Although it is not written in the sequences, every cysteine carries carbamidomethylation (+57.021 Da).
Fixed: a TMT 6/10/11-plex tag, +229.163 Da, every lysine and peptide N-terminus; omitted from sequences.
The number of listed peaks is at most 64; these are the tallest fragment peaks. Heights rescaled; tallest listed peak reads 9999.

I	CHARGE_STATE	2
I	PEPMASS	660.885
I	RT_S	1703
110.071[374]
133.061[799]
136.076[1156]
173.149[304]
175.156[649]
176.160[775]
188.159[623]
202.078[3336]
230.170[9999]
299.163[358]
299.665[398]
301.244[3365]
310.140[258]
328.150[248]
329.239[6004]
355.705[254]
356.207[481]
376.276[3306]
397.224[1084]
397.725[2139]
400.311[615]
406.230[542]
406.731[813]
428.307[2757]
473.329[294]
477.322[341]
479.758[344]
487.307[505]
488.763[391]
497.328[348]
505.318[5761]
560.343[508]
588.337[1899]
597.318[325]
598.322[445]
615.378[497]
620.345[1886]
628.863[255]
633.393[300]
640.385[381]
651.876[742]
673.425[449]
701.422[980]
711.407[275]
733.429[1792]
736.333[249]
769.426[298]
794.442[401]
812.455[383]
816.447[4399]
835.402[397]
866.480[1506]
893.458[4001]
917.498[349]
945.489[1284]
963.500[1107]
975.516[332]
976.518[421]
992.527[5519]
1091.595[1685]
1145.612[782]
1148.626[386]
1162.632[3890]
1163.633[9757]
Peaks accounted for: tag ion (230.170), a(1) (301.244), b(1) (329.239), y(1) (376.276), a(2) (400.311), b(2) (428.307), y(2)-H2O (487.307), y(2) (505.318), a(3) (560.343), b(3) (588.337), y(3) (620.345), precursor-H2O++ (651.876), a(4) (673.425), b(4) (701.422), y(4) (733.429), b(5) (816.447), y(5) (893.458), a(6) (917.498), b(6) (945.489), y(6) (992.527)
Interpretation: VVCLDEK (prob. 0.99)
Calculated monoisotopic mass: 1319.7525 Da | Explained intensity: 58% | Backbone bonds with an ion: 6 of 6 | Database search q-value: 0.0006

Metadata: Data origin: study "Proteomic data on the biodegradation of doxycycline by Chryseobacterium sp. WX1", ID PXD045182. The sample was obtained from Chryseobacterium sp. P567. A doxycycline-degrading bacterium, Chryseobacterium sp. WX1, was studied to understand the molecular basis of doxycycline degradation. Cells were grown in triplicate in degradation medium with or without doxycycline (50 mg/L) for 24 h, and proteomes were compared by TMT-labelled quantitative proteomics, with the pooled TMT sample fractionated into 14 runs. Proteolysis was carried out with trypsin. The spectra come from Orbitrap Exploris 480, and fragmentation was by HCD.